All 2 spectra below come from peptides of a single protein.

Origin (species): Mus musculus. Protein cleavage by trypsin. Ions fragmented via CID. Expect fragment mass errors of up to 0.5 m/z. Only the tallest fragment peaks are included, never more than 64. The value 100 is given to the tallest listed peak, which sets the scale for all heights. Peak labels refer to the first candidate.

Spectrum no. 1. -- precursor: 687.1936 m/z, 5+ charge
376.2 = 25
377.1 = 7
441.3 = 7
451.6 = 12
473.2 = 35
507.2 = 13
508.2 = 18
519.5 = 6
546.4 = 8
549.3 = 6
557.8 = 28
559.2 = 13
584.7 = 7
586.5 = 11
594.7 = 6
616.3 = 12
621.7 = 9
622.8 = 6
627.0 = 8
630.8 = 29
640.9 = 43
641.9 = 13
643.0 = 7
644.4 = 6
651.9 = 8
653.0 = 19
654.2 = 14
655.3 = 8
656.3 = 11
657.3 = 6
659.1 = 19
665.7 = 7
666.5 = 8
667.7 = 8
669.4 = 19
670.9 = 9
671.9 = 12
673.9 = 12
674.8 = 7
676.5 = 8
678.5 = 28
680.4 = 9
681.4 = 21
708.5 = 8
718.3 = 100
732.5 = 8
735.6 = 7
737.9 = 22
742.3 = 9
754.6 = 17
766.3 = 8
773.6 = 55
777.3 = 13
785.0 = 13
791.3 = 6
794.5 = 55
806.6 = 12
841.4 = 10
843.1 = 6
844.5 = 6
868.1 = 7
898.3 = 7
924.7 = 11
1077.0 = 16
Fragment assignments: 376.2: y1 +K(tmt) | 507.2: y2 +M | 654.2: y3 +F | 441.3: y5(2+) +VQ | 640.9: y9(2+) | 754.6: y16(3+) | 773.6: y17(3+) +G | 806.6: y18(3+) +V | 785.0: b14(2+) | 841.4: b15(2+) +L | 1077.0: b17(2+) +LK(tmt) | 742.3: b5-H2O | 377.1: y1 13C
Top hit: (tmt)-SGEC(cam)PAALVGGINLLLK(tmt)PNTSVQFMK(tmt), almost certain, 99%

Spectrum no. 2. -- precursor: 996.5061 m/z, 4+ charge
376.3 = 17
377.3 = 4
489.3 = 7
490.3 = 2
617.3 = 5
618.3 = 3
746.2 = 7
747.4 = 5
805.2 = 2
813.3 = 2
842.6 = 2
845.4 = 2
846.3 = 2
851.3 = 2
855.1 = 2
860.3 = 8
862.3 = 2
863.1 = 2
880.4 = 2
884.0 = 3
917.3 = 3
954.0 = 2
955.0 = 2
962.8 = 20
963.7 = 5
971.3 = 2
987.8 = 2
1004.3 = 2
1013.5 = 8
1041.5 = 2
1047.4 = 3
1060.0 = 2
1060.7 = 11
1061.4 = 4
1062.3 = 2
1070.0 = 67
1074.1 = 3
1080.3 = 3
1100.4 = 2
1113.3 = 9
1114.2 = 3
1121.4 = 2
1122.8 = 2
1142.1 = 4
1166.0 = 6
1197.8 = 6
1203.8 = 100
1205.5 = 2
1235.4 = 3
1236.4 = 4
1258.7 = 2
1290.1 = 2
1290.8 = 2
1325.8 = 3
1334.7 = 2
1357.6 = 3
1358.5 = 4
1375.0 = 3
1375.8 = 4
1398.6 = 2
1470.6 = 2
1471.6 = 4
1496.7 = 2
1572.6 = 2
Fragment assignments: 376.3: y1 +K(tmt) | 489.3: y2 +L | 617.3: y3 +Q | 746.2: y4 +E | 845.4: y5 +V | 1235.4: y8 +NEF | 1080.3: y18(2+) | 813.3: b6 | 962.8: b16(2+) | 1070.0: b18(2+) +TI | 1113.3: b19(2+) +S | 1060.7: b18-H2O(2+) | 377.3: y1 13C | 490.3: y2 13C | 846.3: y5 13C
Top hit: (tmt)-C(cam)PAGVVPAC(cam)HNSEDTVTISGPQAAVNEFVEQLK(tmt), almost certain, 99%

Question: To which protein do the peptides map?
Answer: Fatty acid synthase (Fasn, P19096).